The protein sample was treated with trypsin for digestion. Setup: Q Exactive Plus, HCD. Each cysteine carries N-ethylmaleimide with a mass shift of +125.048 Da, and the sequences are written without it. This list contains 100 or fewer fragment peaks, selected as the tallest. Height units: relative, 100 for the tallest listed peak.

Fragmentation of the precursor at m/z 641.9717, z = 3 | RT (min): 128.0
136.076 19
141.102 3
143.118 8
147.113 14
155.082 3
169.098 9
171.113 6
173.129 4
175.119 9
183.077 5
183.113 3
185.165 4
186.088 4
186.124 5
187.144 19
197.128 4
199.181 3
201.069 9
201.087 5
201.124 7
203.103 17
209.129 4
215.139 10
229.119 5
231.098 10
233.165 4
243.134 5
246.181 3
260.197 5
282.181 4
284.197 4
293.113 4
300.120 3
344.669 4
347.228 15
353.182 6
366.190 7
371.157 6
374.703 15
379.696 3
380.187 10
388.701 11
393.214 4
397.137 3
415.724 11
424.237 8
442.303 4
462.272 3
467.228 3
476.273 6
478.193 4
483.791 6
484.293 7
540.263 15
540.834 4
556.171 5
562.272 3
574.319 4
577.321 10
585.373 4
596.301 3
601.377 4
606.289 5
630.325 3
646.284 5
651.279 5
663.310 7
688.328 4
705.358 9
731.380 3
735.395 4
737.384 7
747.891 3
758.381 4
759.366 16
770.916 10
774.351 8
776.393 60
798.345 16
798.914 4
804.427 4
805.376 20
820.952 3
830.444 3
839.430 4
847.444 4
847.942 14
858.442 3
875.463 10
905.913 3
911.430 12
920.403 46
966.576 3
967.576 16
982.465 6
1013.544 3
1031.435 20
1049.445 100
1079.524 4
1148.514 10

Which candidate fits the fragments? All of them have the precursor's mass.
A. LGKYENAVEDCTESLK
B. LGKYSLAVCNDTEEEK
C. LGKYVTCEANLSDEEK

A fits best.

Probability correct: 99%
Explained peaks: y(8) (1049.445), b(7) (776.393), y(7) (920.403), y(6) (805.376), y(8)-H2O (1031.435), Y immonium (136.076), internal-TE-CO (203.103), b(7)-NH3 (759.366), y(3) (347.228), y(1) (147.113), b(7)(2+) (388.701), b(7)-NH3(2+) (380.187), y(9) (1148.514), y(5) (577.321), b(8) (875.463), internal-TE (231.098), b(6) (705.358), a(2) (143.118), internal-SL (201.124), b(6)(2+) (353.182), y(4) (476.273), b(2) (171.113), internal-VE (229.119), y(2) (260.197), internal-GK (186.124), b(6)-NH3(2+) (344.669), internal-SL-CO (173.129), b(7)-H2O (758.381), b(3)-NH3 (282.181), internal-YE (293.113), b(6)-NH3 (688.328), internal-YENA (478.193), internal-NA (186.088), y(15)(2+) (905.913), b(3)-H2O(2+) (141.102), internal-SL-H2O (183.113), b(7)-H2O(2+) (379.696), b(8)-NH3 (858.442), b(4) (462.272)
Likely interfering peptide: SDPAIFDMTER [z=2] - y(1) (175.119), b(3) (300.120), b(4) (371.157), y(5) (651.279), y(6) (798.345), y(7) (911.430), y(8) (982.465), y(9) (1079.524)